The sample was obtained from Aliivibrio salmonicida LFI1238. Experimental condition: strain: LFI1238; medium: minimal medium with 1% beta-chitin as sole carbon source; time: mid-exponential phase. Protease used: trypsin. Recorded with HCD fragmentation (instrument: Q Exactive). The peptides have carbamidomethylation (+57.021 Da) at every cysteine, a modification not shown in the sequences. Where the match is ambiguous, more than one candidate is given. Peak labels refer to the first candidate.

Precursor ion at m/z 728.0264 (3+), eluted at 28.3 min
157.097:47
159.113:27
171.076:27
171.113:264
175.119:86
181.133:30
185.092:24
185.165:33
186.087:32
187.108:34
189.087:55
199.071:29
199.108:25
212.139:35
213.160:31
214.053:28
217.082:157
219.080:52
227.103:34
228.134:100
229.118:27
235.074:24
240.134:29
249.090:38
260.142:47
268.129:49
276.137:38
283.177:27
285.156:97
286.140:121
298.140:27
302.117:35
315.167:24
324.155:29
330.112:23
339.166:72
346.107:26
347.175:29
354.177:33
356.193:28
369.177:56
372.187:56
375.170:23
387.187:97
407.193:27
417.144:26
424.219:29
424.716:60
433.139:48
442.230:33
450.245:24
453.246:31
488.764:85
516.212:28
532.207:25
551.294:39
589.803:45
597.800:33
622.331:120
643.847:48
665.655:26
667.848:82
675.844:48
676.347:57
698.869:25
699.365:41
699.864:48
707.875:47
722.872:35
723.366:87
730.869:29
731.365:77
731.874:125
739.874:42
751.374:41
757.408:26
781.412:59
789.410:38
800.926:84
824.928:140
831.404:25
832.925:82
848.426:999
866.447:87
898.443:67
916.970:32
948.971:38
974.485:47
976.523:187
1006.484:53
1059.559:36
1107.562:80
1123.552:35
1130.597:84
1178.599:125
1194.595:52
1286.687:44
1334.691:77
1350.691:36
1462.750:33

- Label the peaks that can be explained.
  y1 175.119, y3 450.245, y4 551.294, y5 622.331, y6 751.374, y7 848.426, y7^2 424.716, y8 976.523, y8^2 488.764, y9 1107.562, y10 1178.599, y10^2 589.803, y12 1334.691, y12^2 667.848, y13 1462.750, y13^2 731.874, y14^2 781.412, y15^2 824.928, y16^2 898.443, y17^2 948.971, y18^2 1006.484, b2 171.113, b3 286.140, b4 387.187, y7-17 831.404, y13-18^2 722.872, y13-17^2 723.366, y16-64^2 866.447, y17-64^2 916.970, y18-64^2 974.485, b3-18 268.129, b4-18 369.177, b5-18 516.212, int. GV 157.097, int. SV-28 159.113, int. QG 186.087, int. SV 187.108, int. DT-28 189.087, int. DT-18 199.071, int. PE-28 199.108, int. DT 217.082, int. PE 227.103, int. VQ 228.134, int. LD 229.118, int. M(+15.99)S 235.074, int. TM(+15.99) 249.090, int. MK 260.142, int. VQG 285.156, int. PEA 298.140, int. SVQ 315.167, int. QGVA 356.193, int. SVQG 372.187

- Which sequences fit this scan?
  #1 GLDTM(+15.99)SVQGVAMKPEATQFR | near certain